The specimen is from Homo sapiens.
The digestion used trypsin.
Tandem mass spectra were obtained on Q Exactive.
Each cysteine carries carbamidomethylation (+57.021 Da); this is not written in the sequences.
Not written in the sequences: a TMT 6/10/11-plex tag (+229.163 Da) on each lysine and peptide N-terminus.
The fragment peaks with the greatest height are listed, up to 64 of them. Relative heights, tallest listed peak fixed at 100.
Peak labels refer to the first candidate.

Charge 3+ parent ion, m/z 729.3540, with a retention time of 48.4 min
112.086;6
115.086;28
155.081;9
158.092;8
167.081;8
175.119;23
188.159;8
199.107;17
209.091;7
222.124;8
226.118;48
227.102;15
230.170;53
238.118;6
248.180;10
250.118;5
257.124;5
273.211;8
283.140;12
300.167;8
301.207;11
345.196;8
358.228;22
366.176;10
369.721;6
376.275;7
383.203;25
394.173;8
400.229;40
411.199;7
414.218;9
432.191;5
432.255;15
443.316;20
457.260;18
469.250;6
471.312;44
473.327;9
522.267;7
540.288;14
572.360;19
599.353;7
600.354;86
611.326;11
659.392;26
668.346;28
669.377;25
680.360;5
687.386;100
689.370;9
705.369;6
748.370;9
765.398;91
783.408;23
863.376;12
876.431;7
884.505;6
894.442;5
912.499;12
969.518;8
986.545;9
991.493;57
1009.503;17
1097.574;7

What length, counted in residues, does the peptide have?
Residues: 19.

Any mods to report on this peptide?
Yes. Modification(s): phosphorylation on S16.

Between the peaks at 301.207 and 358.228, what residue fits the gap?
Peak-to-peak difference 57.021; matches glycine (G), residue mass 57.021.

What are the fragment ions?
687.39: b(5), 765.40: y(8)-H3PO4, 600.35: b(4), 991.49: y(10)-H3PO4, 230.17: cleaved tag, 226.12: PQ internal, 471.31: b(3), 400.23: y(3), 668.35: y(7)-H3PO4, 659.39: a(5), 383.20: y(3)-NH3, 669.38: b(5)-H2O, 175.12: y(1), 358.23: b(2), 443.32: a(3), 572.36: a(4), 199.11: PE-CO internal, 227.10: PE internal, 540.29: y(5)-H3PO4, 863.38: y(8), 283.14: PQG internal, 912.50: b(7), 611.33: y(6)-H3PO4, 301.21: b(1), 155.08: PG internal, 969.52: b(8), 273.21: a(1), 158.09: y(1)-NH3, 1097.57: b(9), 209.09: PE-H2O internal, 411.20: PQGQ internal, 884.51: a(7), 112.09: immonium R-NH3, 469.25: y(4)-H3PO4, 894.44: y(9)-H3PO4, 432.19: y(8)²⁺

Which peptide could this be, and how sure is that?
AGLESPQGQPEPGAAS(ph)PQR
Certainty: 99%

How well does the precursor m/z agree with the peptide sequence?
Expected m/z 729.3529; deviation +1.6 ppm.

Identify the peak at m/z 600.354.
The ion b(4) accounts for m/z 600.354: the first 4 residues (AGLE), charge 1+.